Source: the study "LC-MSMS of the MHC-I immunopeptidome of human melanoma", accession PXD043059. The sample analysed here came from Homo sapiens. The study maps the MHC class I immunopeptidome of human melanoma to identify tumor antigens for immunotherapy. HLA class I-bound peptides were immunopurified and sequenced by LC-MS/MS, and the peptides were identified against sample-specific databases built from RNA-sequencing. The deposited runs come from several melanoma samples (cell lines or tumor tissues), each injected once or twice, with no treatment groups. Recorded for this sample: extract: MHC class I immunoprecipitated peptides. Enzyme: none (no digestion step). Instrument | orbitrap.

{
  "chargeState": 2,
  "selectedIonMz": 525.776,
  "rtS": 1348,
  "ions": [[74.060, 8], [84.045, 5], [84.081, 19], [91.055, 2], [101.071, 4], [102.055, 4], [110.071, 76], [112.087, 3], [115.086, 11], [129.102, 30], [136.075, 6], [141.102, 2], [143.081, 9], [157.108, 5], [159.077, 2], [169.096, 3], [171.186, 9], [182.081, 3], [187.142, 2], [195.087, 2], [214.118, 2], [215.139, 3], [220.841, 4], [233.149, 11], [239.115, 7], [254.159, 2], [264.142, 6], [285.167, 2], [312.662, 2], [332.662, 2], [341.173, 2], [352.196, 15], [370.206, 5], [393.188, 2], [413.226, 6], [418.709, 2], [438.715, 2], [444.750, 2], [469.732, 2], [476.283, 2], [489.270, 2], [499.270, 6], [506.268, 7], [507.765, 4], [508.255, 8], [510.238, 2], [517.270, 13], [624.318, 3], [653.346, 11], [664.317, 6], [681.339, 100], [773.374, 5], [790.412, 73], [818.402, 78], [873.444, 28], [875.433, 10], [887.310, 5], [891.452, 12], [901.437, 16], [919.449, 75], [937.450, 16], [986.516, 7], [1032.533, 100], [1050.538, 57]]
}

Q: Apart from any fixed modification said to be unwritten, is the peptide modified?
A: No modification to report.

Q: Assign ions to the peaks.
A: 74.060 -> immonium T, 84.045 -> immonium Q-NH3, 101.071 -> immonium Q, 110.071 -> immonium H, 112.087 -> immonium R-NH3, 195.087 -> int GH, 214.118 -> y4++, 215.139 -> y2-H2O+, 233.149 -> y2+, 239.115 -> int HT, 264.142 -> b4++, 285.167 -> b2+, 312.662 -> b5++, 332.662 -> b6-NH3++, 341.173 -> b6++, 352.196 -> y3-H2O+, 370.206 -> y3+, 393.188 -> int PGHT, 413.226 -> b3+, 438.715 -> y8-H2O++, 506.268 -> y5-H2O+, 510.238 -> b4-NH3+, 517.270 -> precursor-NH3++, 624.318 -> b5+, 653.346 -> a6+, 664.317 -> b6-NH3+, 681.339 -> b6+, 818.402 -> b7+, 891.452 -> a8+, 901.437 -> b8-H2O+, 919.449 -> b8+, 1050.538 -> precursor+

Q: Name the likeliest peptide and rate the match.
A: RQQNPGHTL
How sure: 0.99